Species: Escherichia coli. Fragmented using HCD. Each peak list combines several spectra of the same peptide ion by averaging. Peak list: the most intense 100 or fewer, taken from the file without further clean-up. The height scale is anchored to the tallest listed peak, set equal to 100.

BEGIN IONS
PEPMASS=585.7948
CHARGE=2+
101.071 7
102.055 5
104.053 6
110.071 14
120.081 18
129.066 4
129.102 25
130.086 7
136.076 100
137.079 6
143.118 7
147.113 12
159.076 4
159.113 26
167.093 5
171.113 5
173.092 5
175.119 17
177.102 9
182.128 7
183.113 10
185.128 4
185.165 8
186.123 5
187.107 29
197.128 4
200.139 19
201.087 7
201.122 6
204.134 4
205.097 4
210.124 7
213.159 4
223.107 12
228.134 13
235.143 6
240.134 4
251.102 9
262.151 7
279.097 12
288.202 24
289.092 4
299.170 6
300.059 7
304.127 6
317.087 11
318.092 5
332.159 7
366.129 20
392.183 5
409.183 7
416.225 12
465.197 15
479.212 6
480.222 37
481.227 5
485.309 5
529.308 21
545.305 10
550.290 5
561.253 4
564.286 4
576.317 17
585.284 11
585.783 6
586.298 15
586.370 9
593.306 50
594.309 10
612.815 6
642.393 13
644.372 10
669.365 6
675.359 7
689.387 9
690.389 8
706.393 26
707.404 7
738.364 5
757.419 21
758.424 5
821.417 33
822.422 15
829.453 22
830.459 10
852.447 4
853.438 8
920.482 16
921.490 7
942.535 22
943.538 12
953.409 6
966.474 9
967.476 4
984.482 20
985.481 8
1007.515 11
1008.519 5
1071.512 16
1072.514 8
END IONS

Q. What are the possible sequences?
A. VSYDILAM[Oxidation]SR - 99%

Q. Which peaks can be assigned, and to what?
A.
104.053  imm M
136.076  imm Y
137.079  imm Y iso1
159.113  a2
175.119  y1
187.107  b2
262.151  y2
332.159  b3-H2O
366.129  internal-SYD
392.183  internal-YDI
409.183  y3
416.225  y4-CH4SO
465.197  b4
479.212  internal-SYDI
480.222  y4
481.227  y4 iso1
529.308  y5-CH4SO
593.306  y5
594.309  y5 iso1
642.393  y6-CH4SO
706.393  y6
707.404  y6 iso1
757.419  y7-CH4SO
758.424  y7-CH4SO iso1
821.417  y7
822.422  y7 iso1
920.482  y8-CH4SO
921.490  y8-CH4SO iso1
966.474  y8-H2O
967.476  y8-H2O iso1
984.482  y8
985.481  y8 iso1
1007.515  y9-CH4SO
1008.519  y9-CH4SO iso1
1071.512  y9
1072.514  y9 iso1

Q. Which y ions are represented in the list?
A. y1, y2, y3, y4, y5, y6, y7, y8 and y9.

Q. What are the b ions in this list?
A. b2 and b4.

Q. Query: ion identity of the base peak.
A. Identity of m/z 136.076: imm Y - the immonium ion of tyrosine.

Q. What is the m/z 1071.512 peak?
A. The ion y9 gives the peak at m/z 1071.512; it corresponds to the last 9 residues (SYDILAMSR), charge 1+.